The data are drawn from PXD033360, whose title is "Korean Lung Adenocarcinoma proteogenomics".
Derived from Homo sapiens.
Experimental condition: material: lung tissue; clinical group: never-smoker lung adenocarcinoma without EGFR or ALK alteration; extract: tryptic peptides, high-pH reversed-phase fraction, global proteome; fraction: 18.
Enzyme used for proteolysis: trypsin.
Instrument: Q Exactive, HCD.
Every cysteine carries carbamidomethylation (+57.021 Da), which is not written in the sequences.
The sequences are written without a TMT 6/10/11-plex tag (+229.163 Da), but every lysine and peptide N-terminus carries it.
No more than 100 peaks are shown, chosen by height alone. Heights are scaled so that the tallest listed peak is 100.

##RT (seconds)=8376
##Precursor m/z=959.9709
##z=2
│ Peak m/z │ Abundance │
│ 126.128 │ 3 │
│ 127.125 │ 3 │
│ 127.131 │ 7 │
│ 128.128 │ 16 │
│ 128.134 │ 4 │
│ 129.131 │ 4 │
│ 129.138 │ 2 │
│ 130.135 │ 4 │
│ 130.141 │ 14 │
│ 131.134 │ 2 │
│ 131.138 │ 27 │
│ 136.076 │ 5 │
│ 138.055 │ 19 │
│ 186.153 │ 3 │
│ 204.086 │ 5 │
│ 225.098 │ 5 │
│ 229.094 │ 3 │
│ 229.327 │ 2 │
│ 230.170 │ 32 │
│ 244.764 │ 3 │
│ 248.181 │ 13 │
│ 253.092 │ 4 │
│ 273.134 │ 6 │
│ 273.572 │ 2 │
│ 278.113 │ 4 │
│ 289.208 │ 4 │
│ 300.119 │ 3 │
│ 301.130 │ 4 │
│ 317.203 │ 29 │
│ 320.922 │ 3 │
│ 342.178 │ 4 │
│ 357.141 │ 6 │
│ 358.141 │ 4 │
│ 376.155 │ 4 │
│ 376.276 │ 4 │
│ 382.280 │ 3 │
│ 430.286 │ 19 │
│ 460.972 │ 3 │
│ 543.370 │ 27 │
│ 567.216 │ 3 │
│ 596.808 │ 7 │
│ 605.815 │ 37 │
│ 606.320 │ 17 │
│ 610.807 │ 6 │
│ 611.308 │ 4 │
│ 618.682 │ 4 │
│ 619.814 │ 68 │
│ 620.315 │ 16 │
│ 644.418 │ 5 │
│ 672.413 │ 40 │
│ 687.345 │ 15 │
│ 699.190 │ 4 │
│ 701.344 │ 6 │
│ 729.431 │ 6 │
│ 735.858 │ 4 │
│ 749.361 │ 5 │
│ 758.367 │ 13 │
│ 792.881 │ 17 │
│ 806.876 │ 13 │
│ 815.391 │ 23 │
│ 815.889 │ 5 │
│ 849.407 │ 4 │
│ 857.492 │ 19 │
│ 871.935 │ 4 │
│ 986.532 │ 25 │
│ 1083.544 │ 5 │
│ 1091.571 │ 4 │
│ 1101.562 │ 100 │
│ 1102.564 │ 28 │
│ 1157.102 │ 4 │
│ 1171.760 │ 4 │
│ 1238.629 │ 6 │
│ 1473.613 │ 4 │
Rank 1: SLLEGQEDHYNNLSA (almost certain)
Precursor error: +0.1 ppm | Cleavages seen: 13 of 14 | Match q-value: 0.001 | Protein match: Keratin, type I cytoskeletal 19 (KRT19, P08727) | Species: Homo sapiens | Precursor neutral mass: 1917.927 Da
Interpreted peaks: 126.13 is reporter ion; 127.13 is reporter ion; 127.13 is reporter ion; 128.13 is reporter ion; 128.13 is reporter ion; 129.13 is reporter ion; 129.14 is reporter ion; 130.14 is reporter ion; 130.14 is reporter ion; 131.13 is reporter ion; 131.14 is reporter ion; 136.08 is immonium Y; 225.10 is int(DH-CO); 229.09 is int(NN); 230.17 is cleaved tag; 253.09 is int(DH); 273.13 is int(HY-CO); 278.11 is int(YN); 289.21 is a1; 301.13 is int(HY); 317.20 is b1; 342.18 is int(NNL); 430.29 is b2; 543.37 is b3; 610.81 is b9-H2O++; 611.31 is b9-H2O++ M+1; 619.81 is b9++; 620.32 is b9++ M+1; 644.42 is a4; 672.41 is b4; 701.34 is b10++; 729.43 is b5; 749.36 is b11-H2O++; 758.37 is b11++; 806.88 is b12-NH3++; 815.39 is b12++; 815.89 is b12++ M+1; 857.49 is b6; 871.94 is b13++; 986.53 is b7; 1083.54 is b8-H2O; 1101.56 is b8; 1102.56 is b8 M+1; 1238.63 is b9